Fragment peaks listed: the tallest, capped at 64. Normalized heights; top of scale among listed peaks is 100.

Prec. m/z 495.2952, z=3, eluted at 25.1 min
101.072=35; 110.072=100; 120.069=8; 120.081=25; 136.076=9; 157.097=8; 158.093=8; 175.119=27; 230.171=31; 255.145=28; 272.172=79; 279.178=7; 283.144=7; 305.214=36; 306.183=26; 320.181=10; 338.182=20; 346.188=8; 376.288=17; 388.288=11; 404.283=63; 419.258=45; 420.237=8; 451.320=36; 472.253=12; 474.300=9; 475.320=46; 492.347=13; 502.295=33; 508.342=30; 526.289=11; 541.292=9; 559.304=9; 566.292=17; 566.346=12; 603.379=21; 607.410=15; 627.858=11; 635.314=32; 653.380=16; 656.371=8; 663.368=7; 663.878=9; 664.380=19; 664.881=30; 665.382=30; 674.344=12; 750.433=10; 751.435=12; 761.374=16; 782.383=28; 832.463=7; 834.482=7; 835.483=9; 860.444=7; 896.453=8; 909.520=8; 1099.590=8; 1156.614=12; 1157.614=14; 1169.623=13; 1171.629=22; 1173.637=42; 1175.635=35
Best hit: [TMTpro]-DRDSVVGK[TMTpro]
Certainty: fairly high, 90%
Theoretical neutral mass: 1482.8651 Da | Error: -0.9 ppm | Bonds covered: 5 of 7 | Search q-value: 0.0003 | Measured neutral mass: 1482.864 Da | Order not fixed by the main ion series: R2-D3, S4-V5
What each peak is: {"305.214": "whole tag", "346.188": "b3^2+", "420.237": "b1", "451.320": "y1", "508.342": "y2", "607.410": "y3", "674.344": "b3-NH3", "761.374": "b4-NH3", "860.444": "b5-NH3"}

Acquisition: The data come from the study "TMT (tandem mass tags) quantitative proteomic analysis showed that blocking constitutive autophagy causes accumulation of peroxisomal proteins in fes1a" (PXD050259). Organism of origin: Arabidopsis thaliana. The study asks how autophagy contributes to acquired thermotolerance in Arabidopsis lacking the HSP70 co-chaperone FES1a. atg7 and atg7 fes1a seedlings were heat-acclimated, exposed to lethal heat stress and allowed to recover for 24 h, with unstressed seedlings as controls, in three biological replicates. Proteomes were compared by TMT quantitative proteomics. Experimental condition: material: seedlings; medium: MS solid medium. Proteolytic enzyme: trypsin. These are HCD spectra acquired on Q Exactive HF.